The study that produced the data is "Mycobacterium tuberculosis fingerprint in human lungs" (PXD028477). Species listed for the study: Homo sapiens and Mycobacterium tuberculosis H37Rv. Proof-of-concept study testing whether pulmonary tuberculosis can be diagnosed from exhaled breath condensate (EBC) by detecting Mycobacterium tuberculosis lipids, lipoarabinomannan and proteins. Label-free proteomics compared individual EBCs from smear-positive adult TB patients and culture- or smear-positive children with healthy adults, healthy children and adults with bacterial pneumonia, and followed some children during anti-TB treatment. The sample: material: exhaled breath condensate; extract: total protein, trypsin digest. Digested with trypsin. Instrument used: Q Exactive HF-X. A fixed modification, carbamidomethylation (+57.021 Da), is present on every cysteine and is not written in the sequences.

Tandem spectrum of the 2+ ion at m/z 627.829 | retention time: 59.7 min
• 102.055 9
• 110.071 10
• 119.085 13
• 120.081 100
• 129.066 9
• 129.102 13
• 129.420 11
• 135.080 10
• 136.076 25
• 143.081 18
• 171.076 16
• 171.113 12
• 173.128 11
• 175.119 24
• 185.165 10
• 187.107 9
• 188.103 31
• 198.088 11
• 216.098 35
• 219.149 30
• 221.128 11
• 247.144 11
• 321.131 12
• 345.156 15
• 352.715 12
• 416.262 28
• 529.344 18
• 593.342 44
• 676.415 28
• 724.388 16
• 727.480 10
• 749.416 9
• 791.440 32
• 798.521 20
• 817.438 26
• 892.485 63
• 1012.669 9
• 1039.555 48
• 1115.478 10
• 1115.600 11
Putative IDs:
#1 NTFTDFIAVAR | 0.99
Modifications: none
Elemental formula: C57H87N15O17
Calculated mass: 1253.6404 Da
Bond coverage: 7 of 10
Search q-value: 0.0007
Protein: Probable protease II PtrBb [second part] (Oligopeptidase B) (ptrBb, P71834)
Protein's organism: Mycobacterium tuberculosis
Measured neutral mass: 1253.643 Da
Residues whose order the peaks leave open: N1-T2, A8-A10
Matched peaks:
m/z 120.081: F immonium
m/z 171.113: internal AV
m/z 175.119: y1
m/z 188.103: a2
m/z 198.088: b2-H2O
m/z 216.098: b2
m/z 345.156: b3-H2O
m/z 416.262: y4
m/z 529.344: y5
m/z 676.415: y6
m/z 791.440: y7
m/z 892.485: y8
m/z 1039.555: y9